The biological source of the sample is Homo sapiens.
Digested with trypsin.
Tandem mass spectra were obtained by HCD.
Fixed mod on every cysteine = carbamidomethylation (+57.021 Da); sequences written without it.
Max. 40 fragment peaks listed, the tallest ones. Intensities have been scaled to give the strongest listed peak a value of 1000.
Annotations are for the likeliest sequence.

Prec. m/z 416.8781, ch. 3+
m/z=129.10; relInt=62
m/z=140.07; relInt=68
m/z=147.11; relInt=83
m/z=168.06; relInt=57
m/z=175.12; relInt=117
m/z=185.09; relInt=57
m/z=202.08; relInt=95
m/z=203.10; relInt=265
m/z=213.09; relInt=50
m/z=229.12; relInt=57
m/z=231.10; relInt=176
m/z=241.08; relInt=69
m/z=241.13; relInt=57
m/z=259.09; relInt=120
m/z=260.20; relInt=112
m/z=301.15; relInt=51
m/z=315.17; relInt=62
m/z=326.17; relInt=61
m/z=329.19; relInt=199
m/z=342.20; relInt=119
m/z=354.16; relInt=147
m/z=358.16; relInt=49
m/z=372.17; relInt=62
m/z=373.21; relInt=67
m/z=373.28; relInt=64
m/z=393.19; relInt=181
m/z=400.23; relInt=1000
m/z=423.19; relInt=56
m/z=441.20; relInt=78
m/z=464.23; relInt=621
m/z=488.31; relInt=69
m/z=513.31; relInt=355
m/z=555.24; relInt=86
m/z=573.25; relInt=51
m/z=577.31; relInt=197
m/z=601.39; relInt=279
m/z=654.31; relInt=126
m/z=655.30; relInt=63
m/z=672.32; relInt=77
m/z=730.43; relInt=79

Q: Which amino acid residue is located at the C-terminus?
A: It is arginine (R).

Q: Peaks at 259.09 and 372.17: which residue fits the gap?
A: The gap equals 113.08 and corresponds to leucine or isoleucine (L/I), which has a residue mass of 113.08.

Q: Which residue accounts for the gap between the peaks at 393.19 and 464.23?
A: The distance between the peaks is 71.04, which fits the residue mass of alanine (A), 71.04.

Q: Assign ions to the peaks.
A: y4-CH4SO (400.23), y4 (464.23), y5-CH4SO (513.31), y3-CH4SO (329.19), y5 (577.31), y3 (393.19), a2 (231.10), b3-H2O (354.16), b6-H2O (654.31), b2 (259.09), y1 (175.12), b5-H2O (555.24), b4-H2O (441.20), b6 (672.32), b2-H2O (241.08), int(LSN) (315.17), b3 (372.17), int(SNV) (301.15), b5 (573.25)

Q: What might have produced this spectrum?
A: EELSNVLAAM(ox)R
Reliability: 0.99